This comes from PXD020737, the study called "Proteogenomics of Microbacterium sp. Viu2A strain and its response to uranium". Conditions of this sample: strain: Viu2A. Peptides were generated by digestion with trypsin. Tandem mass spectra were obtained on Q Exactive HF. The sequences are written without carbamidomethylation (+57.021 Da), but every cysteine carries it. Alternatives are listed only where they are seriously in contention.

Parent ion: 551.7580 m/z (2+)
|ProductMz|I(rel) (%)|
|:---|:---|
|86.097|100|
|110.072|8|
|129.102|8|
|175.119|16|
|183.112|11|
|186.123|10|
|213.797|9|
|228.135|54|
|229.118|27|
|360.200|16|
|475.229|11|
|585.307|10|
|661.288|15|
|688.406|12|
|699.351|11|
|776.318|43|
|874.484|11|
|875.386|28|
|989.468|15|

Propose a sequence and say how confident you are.
INVDADDQGR - almost certain

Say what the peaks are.
86.097	L/I immonium
228.135	b2
776.318	y7
875.386	y8
175.119	y1
360.200	y3
661.288	y6
475.229	y4

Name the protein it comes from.
GNAT family N-acetyltransferase (NMQ05_05550, A0ACD4B873, Microbacterium maritypicum), residues 82 to 91 (other genes whose proteins hold it: 1).